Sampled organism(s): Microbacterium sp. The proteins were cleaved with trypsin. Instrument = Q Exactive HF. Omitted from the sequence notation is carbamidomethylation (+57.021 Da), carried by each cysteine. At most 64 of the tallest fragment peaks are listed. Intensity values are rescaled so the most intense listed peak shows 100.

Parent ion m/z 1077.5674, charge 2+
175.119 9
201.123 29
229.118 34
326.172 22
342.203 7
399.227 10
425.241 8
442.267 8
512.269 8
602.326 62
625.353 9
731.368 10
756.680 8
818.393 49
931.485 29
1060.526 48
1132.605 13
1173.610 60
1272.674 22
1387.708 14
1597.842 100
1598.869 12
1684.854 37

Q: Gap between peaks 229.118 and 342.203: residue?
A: A gap of 113.085 fits leucine or isoleucine (L/I), residue mass 113.084.

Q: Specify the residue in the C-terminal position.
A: R (arginine).

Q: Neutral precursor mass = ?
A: 2153.120 Da [(m/z − 1.00728) × 2].

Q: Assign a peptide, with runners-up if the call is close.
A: DLLGASPLDVIELSEPATGTR
Estimated confidence: 0.99

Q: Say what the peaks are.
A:
y(15)	1597.842
y(6)	602.326
y(11)	1173.610
y(8)	818.393
y(10)	1060.526
b(2)	229.118
a(2)	201.123
y(9)	931.485
internal PLD	326.172
y(12)	1272.674
y(13)	1387.708
b(4)	399.227
y(7)	731.368
y(1)	175.119
internal PLDV	425.241
b(3)	342.203

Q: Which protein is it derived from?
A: HSP90 family protein (F6W70_03250, A0AAD3X503, Microbacterium maritypicum), residues 232 to 252; number of other genes with the same peptide: 2.

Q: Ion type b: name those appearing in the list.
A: b2, b3 and b4.

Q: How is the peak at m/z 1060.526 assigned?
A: m/z: 1060.526 | Ion: y(10) | Description: the last 10 residues (ELSEPATGTR), charge 1+